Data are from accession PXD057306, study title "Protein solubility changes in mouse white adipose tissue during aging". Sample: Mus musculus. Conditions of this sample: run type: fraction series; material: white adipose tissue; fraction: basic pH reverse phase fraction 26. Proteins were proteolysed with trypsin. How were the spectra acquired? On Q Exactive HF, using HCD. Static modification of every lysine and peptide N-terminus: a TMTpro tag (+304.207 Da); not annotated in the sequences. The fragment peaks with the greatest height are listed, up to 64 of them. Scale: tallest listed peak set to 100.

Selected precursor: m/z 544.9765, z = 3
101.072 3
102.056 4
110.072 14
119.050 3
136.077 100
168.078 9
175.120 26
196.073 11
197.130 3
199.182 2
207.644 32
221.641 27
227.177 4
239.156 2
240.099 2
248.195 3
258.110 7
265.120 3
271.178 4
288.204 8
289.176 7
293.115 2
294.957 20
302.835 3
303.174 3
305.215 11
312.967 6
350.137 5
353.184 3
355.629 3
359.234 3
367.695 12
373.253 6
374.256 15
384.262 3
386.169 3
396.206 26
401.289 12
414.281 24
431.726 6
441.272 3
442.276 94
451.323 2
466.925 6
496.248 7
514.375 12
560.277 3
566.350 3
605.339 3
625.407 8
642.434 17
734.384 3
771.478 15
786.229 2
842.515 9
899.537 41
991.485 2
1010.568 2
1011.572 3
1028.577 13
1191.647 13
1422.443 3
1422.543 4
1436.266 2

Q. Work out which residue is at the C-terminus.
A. That is arginine (R).

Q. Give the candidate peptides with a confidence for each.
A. HYEGAEQILIR
Confidence in the match: firm, 99%
Not ruled out: none

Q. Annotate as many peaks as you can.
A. y(1) (175.120), y(2) (288.204), y(3) (401.289), y(4) (514.375), y(5) (642.434), y(6) (771.478), y(7) (842.515), y(8) (899.537), y(9) (1028.577), y(10) (1191.647), b(1) (442.276), b(1)++ (221.641), b(2) (605.339), b(2)++ (303.174), b(3) (734.384), b(3)++ (367.695), b(4)++ (396.206), b(5)++ (431.726), b(6) (991.485), b(6)++ (496.248), b(7)++ (560.277), y(2)-NH3 (271.178), y(3)-NH3 (384.262), y(5)-NH3 (625.407), y(9)-H2O (1010.568), a(1) (414.281), internal IL-CO (199.182), internal IL (227.177), internal EQ-H2O (240.099), internal EQ (258.110), internal YE-CO (265.120), internal YE (293.115), internal YEG (350.137), internal GAEQ (386.169), imm. Q (101.072), imm. E (102.056), imm. H (110.072), imm. Y (136.077), cleaved tag (305.215), y(9)-H2O isotope (1011.572)

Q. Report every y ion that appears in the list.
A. y1, y2, y3, y4, y5, y6, y7, y8, y9 and y10.

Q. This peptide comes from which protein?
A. L-fucose kinase (Fcsk, Q7TMC8), residues 673 to 683.